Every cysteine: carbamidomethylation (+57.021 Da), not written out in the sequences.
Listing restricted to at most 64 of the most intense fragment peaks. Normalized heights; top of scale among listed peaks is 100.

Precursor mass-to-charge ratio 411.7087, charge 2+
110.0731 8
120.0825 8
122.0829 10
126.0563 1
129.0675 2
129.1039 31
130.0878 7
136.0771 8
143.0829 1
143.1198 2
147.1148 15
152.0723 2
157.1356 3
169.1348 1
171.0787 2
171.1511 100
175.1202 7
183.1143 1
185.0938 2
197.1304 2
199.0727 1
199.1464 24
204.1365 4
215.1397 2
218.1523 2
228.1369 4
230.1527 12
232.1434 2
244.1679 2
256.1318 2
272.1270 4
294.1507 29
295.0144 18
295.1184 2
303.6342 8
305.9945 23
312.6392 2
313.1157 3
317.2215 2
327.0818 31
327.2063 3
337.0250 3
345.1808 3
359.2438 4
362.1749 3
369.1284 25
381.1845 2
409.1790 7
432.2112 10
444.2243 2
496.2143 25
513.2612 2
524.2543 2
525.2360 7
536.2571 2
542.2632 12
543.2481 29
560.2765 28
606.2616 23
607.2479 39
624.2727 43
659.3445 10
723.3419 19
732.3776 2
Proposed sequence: VVQSDM(+15.99)K, almost certain
Mods: oxidation on M6
Cleavages seen: 6 of 6
Measured neutral mass: 821.403 Da
Stretches of unproven order: none
Fragment annotation: 171.1511 is a2, 624.2727 is y5, 607.2479 is y5-NH3, 129.1039 is y1-H2O, 294.1507 is y2, 560.2765 is y5-CH4SO, 496.2143 is y4, 199.1464 is b2, 606.2616 is y5-H2O, 723.3419 is y6, 147.1148 is y1, 230.1527 is y2-CH4SO, 432.2112 is y4-CH4SO, 659.3445 is y6-CH4SO, 303.6342 is y5-H2O(2+), 409.1790 is y3, 130.0878 is y1-NH3, 228.1369 is internal VQ, 327.2063 is b3, 345.1808 is y3-CH4SO, 362.1749 is y6(2+), 312.6392 is y5(2+)

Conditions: This sample is of Homo sapiens origin. Fragmented using HCD.